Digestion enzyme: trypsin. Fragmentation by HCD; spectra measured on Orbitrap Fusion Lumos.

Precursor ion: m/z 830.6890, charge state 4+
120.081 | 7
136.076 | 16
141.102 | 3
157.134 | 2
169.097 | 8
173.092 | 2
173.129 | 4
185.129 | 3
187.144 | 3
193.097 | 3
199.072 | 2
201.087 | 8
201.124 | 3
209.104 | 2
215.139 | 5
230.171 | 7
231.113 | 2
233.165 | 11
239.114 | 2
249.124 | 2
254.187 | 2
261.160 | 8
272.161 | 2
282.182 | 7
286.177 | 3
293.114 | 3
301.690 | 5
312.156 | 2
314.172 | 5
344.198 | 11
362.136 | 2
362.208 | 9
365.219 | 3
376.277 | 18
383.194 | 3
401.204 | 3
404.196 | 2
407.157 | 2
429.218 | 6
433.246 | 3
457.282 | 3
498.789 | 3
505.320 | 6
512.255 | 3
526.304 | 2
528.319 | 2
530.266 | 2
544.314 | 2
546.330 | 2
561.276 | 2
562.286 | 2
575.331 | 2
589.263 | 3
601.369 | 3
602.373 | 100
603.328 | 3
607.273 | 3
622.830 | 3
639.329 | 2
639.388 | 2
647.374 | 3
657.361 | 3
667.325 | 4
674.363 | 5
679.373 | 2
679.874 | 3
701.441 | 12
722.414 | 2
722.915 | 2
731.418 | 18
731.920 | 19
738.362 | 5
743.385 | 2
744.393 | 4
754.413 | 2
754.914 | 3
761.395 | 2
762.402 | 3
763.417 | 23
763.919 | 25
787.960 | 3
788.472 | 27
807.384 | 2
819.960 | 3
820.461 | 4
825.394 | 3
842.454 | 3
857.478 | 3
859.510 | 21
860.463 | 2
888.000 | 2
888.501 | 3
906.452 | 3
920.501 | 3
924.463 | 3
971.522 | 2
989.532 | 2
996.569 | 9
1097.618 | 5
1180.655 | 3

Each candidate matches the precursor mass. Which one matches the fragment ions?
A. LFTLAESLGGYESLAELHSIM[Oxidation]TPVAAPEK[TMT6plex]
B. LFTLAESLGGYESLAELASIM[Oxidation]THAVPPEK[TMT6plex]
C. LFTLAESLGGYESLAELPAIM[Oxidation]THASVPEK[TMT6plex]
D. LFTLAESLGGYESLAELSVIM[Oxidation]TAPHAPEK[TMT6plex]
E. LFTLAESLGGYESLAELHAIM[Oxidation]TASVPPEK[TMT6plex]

Option C.

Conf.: 0.99
Fragment annotation:
120.081  Imm-F
136.076  Imm-Y
141.102  int(PA-CO)
157.134  int(LA-CO)
169.097  int(PA)
173.092  int(AE-CO)
173.129  int(SL-CO)
185.129  int(LA)
187.144  int(TL-CO)
201.087  int(AE)
201.124  int(SL)
209.104  int(HA)
215.139  int(TL)
230.171  intact tag
231.113  int(FT-H2O)
233.165  a2
239.114  int(TH)
249.124  int(FT)
261.160  b2
272.161  int(SLA)
282.182  int(LPA)
286.177  int(TLA)
293.114  int(YE)
301.690  y3++
314.172  int(LAE)
344.198  b3-H2O
362.208  b3
376.277  y1
401.204  int(LAES)
407.157  int(GGYE)
429.218  int(PAIM[Oxidation])
433.246  int(FTLA)
457.282  b4-H2O
498.789  y7++
505.320  y2
528.319  b5-H2O
530.266  int(PAIM[Oxidation]T)
546.330  b5
602.373  y3
622.830  y9++
647.374  y10-CH4SO++
657.361  b6-H2O
667.325  int(PAIM[Oxidation]TH)
679.373  y10++
679.874  y10++ isotope
701.441  y4
731.418  y12-CH4SO++
731.920  y12-CH4SO++ isotope
744.393  b7-H2O
754.413  y12-H2O++
754.914  y12-H2O++ isotope
762.402  b7
763.417  y12++
763.919  y12++ isotope
787.960  y13-CH4SO++
788.472  y5
819.960  y13++
820.461  y13++ isotope
857.478  b8-H2O
859.510  y6
971.522  b10-H2O
989.532  b10
996.569  y7
1097.618  y8
1180.655  y9-CH4SO